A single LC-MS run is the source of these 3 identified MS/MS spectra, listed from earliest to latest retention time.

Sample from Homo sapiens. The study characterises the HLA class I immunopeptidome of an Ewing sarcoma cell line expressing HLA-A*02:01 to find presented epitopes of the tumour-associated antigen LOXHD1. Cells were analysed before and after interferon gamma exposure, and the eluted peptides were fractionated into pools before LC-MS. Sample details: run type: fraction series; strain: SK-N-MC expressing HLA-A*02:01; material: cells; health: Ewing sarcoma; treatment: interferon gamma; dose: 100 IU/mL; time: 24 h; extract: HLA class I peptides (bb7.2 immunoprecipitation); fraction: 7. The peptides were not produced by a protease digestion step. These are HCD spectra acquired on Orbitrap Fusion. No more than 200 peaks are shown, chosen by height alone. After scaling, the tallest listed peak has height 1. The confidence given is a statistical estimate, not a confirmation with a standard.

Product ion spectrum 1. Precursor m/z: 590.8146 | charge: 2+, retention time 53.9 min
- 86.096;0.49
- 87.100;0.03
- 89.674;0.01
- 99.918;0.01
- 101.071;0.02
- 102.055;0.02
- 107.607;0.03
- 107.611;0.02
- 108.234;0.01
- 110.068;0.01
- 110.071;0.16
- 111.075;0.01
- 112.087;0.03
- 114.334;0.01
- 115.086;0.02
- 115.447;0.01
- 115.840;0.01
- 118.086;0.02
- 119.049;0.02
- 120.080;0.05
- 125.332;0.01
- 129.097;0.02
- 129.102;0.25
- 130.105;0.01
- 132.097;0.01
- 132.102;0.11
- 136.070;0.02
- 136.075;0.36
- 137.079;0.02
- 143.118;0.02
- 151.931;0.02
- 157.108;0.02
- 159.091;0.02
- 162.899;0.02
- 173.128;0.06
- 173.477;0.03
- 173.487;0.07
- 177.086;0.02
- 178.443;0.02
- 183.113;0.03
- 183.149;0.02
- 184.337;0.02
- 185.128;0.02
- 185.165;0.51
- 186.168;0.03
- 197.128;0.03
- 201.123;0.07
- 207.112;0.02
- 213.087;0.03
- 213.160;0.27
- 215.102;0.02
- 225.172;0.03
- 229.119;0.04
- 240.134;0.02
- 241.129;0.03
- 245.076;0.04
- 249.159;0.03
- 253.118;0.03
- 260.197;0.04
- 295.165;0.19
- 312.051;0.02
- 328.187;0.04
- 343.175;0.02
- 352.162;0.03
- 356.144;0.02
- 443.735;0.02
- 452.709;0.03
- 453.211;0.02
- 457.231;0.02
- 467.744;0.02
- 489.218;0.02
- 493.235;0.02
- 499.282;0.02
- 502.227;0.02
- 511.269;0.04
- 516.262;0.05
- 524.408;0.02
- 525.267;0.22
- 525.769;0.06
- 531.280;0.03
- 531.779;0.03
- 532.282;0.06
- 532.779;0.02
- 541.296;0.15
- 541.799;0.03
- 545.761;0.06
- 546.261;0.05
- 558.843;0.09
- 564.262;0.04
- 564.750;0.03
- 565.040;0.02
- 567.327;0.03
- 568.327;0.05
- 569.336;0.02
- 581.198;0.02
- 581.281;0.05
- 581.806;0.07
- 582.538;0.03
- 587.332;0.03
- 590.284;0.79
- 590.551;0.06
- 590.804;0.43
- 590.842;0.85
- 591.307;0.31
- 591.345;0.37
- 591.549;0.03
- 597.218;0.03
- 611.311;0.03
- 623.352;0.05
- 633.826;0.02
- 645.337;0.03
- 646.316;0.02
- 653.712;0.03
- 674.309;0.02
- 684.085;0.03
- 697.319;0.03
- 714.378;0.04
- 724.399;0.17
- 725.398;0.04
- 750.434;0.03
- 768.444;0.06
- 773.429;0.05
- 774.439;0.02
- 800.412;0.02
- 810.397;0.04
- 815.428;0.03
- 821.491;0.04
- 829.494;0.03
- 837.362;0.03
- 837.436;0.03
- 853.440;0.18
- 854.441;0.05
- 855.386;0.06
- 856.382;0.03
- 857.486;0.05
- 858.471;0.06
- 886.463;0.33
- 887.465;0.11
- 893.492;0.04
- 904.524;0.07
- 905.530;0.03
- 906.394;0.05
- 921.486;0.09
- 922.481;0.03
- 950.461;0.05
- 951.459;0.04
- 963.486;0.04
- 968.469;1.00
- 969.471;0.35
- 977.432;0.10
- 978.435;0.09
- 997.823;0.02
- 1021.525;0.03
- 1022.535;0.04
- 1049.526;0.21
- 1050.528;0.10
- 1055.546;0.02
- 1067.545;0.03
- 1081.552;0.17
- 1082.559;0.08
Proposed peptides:
#1 VLDETRTAYI - confident
Formula: C52H85N13O18; Matched intensity: 47%
Fragment assignments:
132.102  y1
295.165  y2
623.352  y5
724.399  y6
853.440  y7
968.469  y8
1081.552  y9
213.160  b2
328.187  b3
457.231  b4
714.378  b6
815.428  b7
886.463  b8
443.735  b8 2+
1049.526  b9
525.267  b9 2+
950.461  y8-H2O
516.262  b9-H2O 2+
185.165  a2
858.471  a8
1021.525  a9
581.806  parent-H2O 2+
201.123  internal LD-CO
229.119  internal LD
245.076  internal DE
502.227  internal DETR
86.096  L/I immonium
102.055  E immonium
112.087  R-NH3 immonium
136.075  Y immonium
87.100  L/I immonium isotope
137.079  Y immonium isotope
186.168  a2 isotope
525.769  b9 2+ isotope
725.398  y6 isotope
854.441  y7 isotope
887.465  b8 isotope
951.459  y8-H2O isotope
969.471  y8 isotope
1022.535  a9 isotope
1050.528  b9 isotope
1082.559  y9 isotope

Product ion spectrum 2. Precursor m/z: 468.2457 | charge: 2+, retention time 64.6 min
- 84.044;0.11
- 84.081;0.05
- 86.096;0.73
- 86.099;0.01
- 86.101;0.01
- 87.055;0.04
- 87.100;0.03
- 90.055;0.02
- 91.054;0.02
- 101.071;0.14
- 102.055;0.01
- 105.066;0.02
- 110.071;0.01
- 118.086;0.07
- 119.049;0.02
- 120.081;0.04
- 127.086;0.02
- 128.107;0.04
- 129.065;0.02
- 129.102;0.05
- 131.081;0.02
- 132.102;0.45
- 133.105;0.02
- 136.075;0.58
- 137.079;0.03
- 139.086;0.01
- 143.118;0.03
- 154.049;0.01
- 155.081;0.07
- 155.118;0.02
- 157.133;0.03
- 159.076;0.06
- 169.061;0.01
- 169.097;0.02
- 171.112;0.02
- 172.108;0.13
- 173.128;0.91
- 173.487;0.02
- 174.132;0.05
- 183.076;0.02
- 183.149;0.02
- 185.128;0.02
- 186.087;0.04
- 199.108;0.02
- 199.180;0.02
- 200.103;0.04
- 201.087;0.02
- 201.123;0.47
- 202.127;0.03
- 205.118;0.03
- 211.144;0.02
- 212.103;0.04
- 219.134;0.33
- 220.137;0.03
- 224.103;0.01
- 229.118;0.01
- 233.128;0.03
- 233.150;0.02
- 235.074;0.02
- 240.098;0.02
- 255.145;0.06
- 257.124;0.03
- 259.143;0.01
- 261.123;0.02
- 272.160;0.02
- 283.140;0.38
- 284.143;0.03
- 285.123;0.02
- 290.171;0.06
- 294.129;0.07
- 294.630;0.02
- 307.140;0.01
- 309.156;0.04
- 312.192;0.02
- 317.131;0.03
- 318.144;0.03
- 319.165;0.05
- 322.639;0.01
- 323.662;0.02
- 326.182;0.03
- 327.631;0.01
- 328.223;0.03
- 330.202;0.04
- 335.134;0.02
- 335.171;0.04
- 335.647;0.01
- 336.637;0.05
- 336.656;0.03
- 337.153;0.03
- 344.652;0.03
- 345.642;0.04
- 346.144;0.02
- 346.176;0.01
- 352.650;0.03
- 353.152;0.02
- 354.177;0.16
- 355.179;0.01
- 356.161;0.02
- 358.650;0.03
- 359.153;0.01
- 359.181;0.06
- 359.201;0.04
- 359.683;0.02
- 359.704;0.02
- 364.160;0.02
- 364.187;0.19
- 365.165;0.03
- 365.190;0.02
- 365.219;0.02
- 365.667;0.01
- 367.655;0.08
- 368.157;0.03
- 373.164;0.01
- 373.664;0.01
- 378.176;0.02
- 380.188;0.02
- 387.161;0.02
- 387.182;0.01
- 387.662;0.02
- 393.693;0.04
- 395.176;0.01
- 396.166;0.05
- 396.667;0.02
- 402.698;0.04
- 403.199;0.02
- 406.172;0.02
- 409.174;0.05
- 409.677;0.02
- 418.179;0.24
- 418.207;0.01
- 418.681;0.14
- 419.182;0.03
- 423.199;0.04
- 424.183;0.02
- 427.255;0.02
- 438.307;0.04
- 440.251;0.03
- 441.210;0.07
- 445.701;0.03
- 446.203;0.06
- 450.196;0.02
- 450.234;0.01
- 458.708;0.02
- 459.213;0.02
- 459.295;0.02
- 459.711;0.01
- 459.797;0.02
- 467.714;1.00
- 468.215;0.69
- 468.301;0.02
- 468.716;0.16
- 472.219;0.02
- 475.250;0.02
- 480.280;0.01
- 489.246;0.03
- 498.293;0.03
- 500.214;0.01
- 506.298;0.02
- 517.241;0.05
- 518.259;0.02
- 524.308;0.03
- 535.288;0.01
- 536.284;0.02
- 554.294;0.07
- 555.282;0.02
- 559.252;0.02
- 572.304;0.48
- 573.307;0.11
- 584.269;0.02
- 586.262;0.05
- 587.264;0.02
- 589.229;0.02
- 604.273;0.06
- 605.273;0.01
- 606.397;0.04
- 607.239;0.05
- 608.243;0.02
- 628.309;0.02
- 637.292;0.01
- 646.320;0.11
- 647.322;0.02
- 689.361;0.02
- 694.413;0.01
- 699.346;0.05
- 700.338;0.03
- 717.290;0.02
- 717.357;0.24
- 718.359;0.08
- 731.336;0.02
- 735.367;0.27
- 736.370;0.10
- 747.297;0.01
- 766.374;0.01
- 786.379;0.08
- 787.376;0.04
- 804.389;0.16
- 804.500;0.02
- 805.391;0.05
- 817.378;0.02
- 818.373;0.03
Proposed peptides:
#1 SIYPGQASL - confident
Formula: C42H66N10O14; Matched intensity: 56%
Fragment assignments:
132.102  y1
219.134  y2
290.171  y3
475.250  y5
572.304  y6
735.367  y7
201.123  b2
364.187  b3
518.259  b5
646.320  b6
717.357  b7
804.389  b8
272.160  y3-H2O
554.294  y6-H2O
555.282  y6-NH3
346.176  b3-H2O
628.309  b6-H2O
699.346  b7-H2O
786.379  b8-H2O
173.128  a2
689.361  a7
127.086  internal PG-CO
131.081  internal AS-CO
155.081  internal PG
159.076  internal AS
172.108  internal QA-CO
186.087  internal GQ
200.103  internal QA
233.128  internal YP-CO
257.124  internal GQA
261.123  internal YP
283.140  internal PGQ
318.144  internal YPG
354.177  internal PGQA
441.210  internal PGQAS
446.203  internal YPGQ
84.044  Q-NH3 immonium
86.096  L/I immonium
101.071  Q immonium
136.075  Y immonium
133.105  y1 isotope
137.079  Y immonium isotope
174.132  a2 isotope
202.127  b2 isotope
220.137  y2 isotope
284.143  internal PGQ isotope
355.179  internal PGQA isotope
365.190  b3 isotope
573.307  y6 isotope
647.322  b6 isotope
718.359  b7 isotope
736.370  y7 isotope
787.376  b8-H2O isotope
805.391  b8 isotope

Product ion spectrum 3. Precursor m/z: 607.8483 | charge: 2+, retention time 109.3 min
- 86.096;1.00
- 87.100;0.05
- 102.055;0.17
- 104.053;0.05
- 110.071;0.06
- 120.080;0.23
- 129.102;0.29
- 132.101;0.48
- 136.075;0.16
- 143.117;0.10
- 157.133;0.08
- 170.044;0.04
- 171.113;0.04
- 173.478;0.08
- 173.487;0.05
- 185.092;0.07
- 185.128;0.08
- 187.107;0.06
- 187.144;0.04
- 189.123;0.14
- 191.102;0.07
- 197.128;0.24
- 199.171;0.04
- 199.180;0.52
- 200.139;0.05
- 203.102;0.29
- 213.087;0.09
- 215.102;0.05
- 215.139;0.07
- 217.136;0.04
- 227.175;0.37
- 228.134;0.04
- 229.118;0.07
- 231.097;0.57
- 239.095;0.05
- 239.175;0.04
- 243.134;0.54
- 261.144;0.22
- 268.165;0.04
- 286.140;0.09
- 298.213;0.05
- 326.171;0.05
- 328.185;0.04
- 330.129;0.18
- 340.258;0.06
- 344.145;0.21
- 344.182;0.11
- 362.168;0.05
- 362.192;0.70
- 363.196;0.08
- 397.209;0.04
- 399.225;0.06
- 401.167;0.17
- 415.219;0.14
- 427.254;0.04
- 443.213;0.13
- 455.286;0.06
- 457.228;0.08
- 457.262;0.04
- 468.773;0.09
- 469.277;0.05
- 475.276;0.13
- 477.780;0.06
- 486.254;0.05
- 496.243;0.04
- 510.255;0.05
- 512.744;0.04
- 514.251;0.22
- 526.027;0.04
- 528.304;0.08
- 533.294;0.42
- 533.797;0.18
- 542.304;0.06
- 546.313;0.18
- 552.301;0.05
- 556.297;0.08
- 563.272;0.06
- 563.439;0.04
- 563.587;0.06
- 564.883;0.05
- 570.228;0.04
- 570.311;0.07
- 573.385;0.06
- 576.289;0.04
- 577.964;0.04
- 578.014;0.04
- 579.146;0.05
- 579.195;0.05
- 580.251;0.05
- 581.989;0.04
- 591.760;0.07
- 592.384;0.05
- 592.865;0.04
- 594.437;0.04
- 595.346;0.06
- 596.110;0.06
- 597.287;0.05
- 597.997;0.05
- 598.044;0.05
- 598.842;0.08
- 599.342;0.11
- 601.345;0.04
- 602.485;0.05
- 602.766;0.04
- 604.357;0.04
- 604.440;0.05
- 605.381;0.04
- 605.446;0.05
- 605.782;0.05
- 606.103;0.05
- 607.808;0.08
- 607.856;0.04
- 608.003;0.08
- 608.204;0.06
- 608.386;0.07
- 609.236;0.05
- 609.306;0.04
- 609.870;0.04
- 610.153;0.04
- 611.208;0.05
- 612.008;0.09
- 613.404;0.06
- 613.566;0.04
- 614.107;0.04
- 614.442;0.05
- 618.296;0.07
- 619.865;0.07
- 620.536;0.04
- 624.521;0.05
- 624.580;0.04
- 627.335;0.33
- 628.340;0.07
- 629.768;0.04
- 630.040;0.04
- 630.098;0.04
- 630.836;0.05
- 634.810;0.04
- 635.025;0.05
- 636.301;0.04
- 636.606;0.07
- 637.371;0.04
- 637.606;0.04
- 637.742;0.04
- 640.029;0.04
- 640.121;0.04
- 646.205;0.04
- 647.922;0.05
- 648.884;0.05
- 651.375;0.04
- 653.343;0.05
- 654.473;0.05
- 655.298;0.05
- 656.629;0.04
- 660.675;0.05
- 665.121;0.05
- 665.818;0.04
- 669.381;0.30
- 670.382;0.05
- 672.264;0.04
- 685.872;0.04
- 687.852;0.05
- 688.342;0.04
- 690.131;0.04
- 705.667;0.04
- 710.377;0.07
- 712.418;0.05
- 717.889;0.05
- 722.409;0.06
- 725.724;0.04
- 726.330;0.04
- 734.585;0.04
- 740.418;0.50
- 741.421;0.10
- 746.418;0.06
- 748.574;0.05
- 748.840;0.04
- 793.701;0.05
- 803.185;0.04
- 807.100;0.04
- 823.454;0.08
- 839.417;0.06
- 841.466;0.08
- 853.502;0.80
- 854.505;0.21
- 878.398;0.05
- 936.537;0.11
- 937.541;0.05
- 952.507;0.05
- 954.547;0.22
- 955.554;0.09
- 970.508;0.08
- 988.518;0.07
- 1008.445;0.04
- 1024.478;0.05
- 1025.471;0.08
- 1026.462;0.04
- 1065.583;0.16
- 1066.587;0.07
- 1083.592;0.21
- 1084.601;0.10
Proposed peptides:
#1 LILDDVAITEL - confident
Formula: C55H95N11O19; Matched intensity: 57%
Fragment assignments:
132.101  y1
261.144  y2
362.192  y3
475.276  y4
546.313  y5
988.518  y9
227.175  b2
340.258  b3
455.286  b4
570.311  b5
669.381  b6
740.418  b7
853.502  b8
954.547  b9
1083.592  b10
243.134  y2-H2O
344.182  y3-H2O
457.262  y4-H2O
528.304  y5-H2O
970.508  y9-H2O
552.301  b5-H2O
651.375  b6-H2O
722.409  b7-H2O
936.537  b9-H2O
1065.583  b10-H2O
199.180  a2
712.418  a7
598.842  parent-H2O 2+
143.117  internal VA-CO
157.133  internal AI-CO
171.113  internal VA
185.128  internal AI
187.107  internal DV-CO
187.144  internal IT-CO
197.128  internal IT-H2O
203.102  internal TE-CO
213.087  internal TE-H2O
215.102  internal DV
215.139  internal IT
229.118  internal LD
231.097  internal TE
286.140  internal DVA
330.129  internal DDV
344.145  internal LDD
399.225  internal DVAI
401.167  internal DDVA
415.219  internal AITE
443.213  internal LDDV
457.228  internal ILDD
86.096  L/I immonium
102.055  E immonium
87.100  L/I immonium isotope
363.196  y3 isotope
599.342  parent-H2O 2+ isotope
670.382  b6 isotope
741.421  b7 isotope
854.505  b8 isotope
937.541  b9-H2O isotope
955.554  b9 isotope
1066.587  b10-H2O isotope
1084.601  b10 isotope